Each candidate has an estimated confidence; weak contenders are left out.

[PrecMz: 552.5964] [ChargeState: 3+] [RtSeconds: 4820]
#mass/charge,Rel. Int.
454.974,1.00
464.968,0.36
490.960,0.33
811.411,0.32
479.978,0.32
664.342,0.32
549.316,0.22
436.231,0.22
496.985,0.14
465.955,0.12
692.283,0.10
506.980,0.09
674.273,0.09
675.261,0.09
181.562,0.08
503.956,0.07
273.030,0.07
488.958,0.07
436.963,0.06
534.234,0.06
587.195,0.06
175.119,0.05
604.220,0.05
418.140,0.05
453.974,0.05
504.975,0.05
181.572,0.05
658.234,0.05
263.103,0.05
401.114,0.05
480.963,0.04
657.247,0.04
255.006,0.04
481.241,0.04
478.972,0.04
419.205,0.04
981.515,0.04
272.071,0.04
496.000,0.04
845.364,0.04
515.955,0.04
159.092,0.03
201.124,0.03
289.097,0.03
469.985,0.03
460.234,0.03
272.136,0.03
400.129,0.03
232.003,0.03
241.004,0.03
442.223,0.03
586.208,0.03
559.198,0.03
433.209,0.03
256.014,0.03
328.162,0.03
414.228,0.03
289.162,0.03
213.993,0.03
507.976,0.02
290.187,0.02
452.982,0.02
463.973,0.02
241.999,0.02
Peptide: QC[Carbamidomethyl]EWAK[Acetyl]FDIFNR
Confidence: 0.99
PTMs: carbamidomethylation on C2 and acetylation on K6
Calculated monoisotopic mass: 1654.7562 Da
Explained intensity: 33%
Bond coverage: 10 of 11
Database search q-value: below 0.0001
From protein: Damage-control phosphatase YMR027W (YMR027W, Q04371)
Residues: 124-135
Order taken from the database: Q1-C2
Matched peaks: 175.12 [y1], 289.16 [y2], 436.23 [y3], 549.32 [y4], 664.34 [y5], 811.41 [y6], 981.52 [y7], 289.10 [b2], 418.14 [b3], 604.22 [b4], 675.26 [b5], 845.36 [b6], 272.14 [y2-17], 419.21 [y3-17], 272.07 [b2-17], 400.13 [b3-18], 401.11 [b3-17], 586.21 [b4-18], 587.20 [b4-17], 657.25 [b5-18], 658.23 [b5-17], 433.21 [int. K[Acetyl]FD], 159.09 [W immonium]

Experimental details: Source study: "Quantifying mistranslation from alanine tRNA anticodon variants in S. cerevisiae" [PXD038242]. Biological source: Saccharomyces cerevisiae. Sample conditions: material: cells; medium: medium lacking leucine and uracil. The enzyme used for digestion was trypsin. Recorded with HCD fragmentation (instrument: Orbitrap Eclipse).